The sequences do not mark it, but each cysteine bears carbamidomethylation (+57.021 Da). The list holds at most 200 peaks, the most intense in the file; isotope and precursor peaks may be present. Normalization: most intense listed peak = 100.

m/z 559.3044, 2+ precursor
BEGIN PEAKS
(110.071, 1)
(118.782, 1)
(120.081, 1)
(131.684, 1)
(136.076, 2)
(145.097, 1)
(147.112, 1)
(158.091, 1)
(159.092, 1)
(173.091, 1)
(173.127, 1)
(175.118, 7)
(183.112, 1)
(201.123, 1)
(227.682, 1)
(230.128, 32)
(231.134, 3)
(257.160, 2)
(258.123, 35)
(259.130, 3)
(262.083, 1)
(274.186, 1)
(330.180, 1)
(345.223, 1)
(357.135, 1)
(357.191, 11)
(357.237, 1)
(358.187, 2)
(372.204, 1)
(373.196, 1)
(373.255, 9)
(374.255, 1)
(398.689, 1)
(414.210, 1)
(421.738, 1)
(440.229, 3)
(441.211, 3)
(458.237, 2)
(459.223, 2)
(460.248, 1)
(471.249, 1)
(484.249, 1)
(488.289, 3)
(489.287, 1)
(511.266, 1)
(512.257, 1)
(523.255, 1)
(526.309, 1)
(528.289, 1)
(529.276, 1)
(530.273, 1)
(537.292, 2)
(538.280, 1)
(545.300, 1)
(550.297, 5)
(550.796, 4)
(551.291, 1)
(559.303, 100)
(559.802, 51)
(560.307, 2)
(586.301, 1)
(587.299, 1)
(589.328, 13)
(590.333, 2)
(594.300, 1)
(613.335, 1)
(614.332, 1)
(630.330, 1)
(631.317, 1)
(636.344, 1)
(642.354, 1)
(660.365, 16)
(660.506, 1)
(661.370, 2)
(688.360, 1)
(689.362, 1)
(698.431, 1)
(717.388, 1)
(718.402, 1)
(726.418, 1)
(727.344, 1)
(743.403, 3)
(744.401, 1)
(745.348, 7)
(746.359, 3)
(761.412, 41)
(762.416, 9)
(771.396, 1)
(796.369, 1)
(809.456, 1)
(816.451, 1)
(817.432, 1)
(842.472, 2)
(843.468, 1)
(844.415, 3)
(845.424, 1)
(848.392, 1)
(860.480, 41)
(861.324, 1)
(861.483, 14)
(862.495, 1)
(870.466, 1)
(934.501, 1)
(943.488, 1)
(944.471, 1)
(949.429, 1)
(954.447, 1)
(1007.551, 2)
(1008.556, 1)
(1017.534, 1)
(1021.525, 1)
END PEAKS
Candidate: no reliable match

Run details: The biological material was derived from Homo sapiens. The enzyme used for digestion was trypsin. Instrument and fragmentation method: Orbitrap Exploris 480, HCD.